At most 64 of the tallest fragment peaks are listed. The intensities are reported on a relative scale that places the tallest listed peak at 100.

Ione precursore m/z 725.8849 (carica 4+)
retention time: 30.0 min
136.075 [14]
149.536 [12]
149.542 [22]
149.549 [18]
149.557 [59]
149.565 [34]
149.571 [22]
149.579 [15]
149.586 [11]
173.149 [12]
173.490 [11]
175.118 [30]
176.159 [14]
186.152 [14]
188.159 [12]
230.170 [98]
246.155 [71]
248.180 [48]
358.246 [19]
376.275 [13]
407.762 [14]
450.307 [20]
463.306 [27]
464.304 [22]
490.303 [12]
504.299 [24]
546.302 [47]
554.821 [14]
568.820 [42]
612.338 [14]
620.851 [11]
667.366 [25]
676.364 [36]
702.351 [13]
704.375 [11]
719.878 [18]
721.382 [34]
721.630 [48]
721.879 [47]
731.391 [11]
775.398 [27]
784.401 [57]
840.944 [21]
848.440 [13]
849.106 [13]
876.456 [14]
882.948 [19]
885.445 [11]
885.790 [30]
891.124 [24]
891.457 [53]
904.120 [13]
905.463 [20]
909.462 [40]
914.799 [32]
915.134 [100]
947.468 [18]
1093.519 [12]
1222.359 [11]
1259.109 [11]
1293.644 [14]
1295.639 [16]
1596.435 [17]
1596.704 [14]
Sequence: [+229.1629]-QK[+229.1629]YEESQSELESSQK[+229.1629]E[+57.0215]AR - 70%; else another sequence or form - 30%
Assigned peaks:
m/z 175.12: y(1)
m/z 246.16: y(2)
m/z 546.30: y(7)++
m/z 667.37: y(9)++
m/z 775.40: y(11)++
m/z 882.95: y(13)++
m/z 947.47: y(14)++
m/z 1093.52: y(16)++
m/z 848.44: y(17)+++
m/z 358.25: b(2)++
m/z 504.30: b(4)++
m/z 568.82: b(5)++
m/z 612.34: b(6)++
m/z 676.36: b(7)++
m/z 719.88: b(8)++
m/z 784.40: b(9)++
m/z 840.94: b(10)++
m/z 905.46: b(11)++
m/z 885.79: b(16)+++
m/z 721.38: parent-H2O++++
m/z 721.63: parent-NH3++++
m/z 136.08: imm(Y)
m/z 230.17: whole tag
m/z 721.88: parent-NH3++++ 13C

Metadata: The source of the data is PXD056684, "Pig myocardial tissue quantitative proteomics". Species of origin: Sus scrofa domesticus. Digestion was done with trypsin. Instrument: Orbitrap Fusion; fragmentation: HCD.